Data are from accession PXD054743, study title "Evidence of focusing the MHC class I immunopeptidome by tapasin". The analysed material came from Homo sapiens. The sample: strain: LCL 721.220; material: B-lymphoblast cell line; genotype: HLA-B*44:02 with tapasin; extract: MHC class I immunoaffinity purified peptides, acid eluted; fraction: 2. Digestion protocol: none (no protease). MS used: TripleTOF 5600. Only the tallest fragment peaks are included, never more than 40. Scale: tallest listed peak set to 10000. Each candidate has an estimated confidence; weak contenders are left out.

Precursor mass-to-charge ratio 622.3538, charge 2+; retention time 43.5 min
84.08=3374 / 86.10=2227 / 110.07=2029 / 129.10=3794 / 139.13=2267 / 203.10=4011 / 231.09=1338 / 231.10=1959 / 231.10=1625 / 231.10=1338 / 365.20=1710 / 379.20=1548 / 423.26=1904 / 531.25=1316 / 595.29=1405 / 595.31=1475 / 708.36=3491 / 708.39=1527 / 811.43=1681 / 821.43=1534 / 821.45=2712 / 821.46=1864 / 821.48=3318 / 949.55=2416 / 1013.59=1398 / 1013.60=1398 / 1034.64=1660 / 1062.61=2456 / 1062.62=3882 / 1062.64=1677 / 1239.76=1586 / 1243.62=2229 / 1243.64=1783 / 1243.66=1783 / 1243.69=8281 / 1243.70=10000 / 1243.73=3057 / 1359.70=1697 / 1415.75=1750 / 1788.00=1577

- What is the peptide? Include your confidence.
  TEVQHLIKLY
Conf.: almost certain
Alternative assignments: none close

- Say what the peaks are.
  imm. H (110.07), a2 (203.10), b2 (231.10), y3 (423.26), b5 (595.29), b6 (708.36), b7 (821.46), b8 (949.55), y8 (1013.60), a9 (1034.64), b9 (1062.62), precursor (1243.70)

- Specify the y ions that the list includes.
  y3 and y8.